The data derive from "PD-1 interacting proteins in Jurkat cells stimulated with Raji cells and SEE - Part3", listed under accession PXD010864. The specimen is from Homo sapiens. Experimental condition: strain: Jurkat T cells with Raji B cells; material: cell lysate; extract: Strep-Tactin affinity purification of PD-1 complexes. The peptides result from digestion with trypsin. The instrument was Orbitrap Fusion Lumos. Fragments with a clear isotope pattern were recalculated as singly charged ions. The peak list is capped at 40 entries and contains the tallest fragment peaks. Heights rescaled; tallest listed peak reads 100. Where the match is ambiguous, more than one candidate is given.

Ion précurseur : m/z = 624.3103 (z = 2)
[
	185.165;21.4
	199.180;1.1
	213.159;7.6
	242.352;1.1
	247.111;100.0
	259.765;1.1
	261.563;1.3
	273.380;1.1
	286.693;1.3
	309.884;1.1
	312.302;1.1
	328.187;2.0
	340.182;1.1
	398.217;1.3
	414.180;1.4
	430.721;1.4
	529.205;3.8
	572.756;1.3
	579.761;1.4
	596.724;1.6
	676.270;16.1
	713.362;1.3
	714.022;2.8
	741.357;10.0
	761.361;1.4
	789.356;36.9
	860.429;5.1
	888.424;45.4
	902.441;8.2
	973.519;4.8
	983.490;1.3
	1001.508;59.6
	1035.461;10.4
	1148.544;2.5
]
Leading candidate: VLDFEHFLPM, 99%
Mods: none; Elemental formula: C60H86N12O15S; Calculated mass: 1246.6056 Da; Error: +0.3 ppm; Share of listed intensity explained: 77%; Bond coverage: 6 of 9; Taxon: Homo sapiens; Order taken from the database: F4-H6, P9-M10
Interpreted peaks:
[
	185.165;21.4 = a2
	199.180;1.1 = none
	213.159;7.6 = b2
	242.352;1.1 = none
	247.111;100.0 = y2
	259.765;1.1 = none
	261.563;1.3 = none
	273.380;1.1 = none
	286.693;1.3 = none
	309.884;1.1 = none
	312.302;1.1 = none
	328.187;2.0 = b3
	340.182;1.1 = none
	398.217;1.3 = int. HFL
	414.180;1.4 = int. FEH
	430.721;1.4 = none
	529.205;3.8 = int. DFEH
	572.756;1.3 = none
	579.761;1.4 = none
	596.724;1.6 = none
	676.270;16.1 = none
	713.362;1.3 = a6
	714.022;2.8 = none
	741.357;10.0 = b6
	761.361;1.4 = none
	789.356;36.9 = none
	860.429;5.1 = a7
	888.424;45.4 = b7
	902.441;8.2 = none
	973.519;4.8 = a8
	983.490;1.3 = b8-H2O
	1001.508;59.6 = b8
	1035.461;10.4 = y8
	1148.544;2.5 = y9
]